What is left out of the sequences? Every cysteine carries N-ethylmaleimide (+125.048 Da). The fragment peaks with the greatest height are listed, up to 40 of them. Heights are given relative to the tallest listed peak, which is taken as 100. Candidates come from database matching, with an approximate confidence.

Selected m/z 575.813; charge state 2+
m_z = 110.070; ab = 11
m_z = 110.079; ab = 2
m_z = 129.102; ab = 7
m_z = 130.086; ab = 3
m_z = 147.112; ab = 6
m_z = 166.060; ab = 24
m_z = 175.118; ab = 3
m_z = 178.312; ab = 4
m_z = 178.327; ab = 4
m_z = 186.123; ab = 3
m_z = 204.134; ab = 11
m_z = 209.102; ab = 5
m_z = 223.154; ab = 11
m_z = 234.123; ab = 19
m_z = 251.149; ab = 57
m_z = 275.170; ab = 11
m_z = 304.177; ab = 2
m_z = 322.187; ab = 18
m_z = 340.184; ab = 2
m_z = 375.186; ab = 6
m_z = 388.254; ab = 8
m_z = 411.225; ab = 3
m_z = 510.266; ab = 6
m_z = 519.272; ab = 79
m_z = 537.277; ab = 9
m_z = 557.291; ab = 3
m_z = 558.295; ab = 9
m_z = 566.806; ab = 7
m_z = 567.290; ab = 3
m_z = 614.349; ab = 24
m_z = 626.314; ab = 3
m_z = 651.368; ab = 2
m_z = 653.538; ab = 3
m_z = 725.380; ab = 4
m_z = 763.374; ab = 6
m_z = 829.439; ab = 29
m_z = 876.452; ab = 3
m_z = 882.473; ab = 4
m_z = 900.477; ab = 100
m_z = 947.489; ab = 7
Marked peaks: y(1) at 147.11, y(2) at 204.13, y(3) at 275.17, y(4) at 388.25, y(6) at 614.35, y(8) at 829.44, y(9) at 900.48, y(10)++ at 519.27, b(2) at 251.15, b(3) at 322.19, b(5) at 537.28, b(7) at 763.37, b(8) at 876.45, b(9) at 947.49, y(1)-H2O at 129.10, y(1)-NH3 at 130.09, y(2)-H2O at 186.12, y(7)-NH3 at 725.38, y(9)-H2O at 882.47, y(10)-H2O++ at 510.27, b(3)-H2O at 304.18, a(2) at 223.15, p-H2O++ at 566.81, int. HA at 209.10, int. PEL at 340.18, int. PELA at 411.23, imm. H at 110.07
Proposed peptide: IHASQPELAGK - 0.99
Mods: none | Molecular formula: C50H83N15O16 | Monoisotopic mass: 1149.6142 Da | Bond coverage: 8 of 10 | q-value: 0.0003 | Order not shown by the fragments: S4-Q5, P6-E7

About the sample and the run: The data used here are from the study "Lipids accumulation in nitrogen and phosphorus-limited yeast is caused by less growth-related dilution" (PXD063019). Species listed for the study: Yarrowia lipolytica and Rhodotorula toruloides. Experimental condition: strain: IFO0880; material: cells; method: label-free data-dependent acquisition, Orbitrap Fusion Lumos. Digestion enzyme: trypsin. Dissociation method: HCD.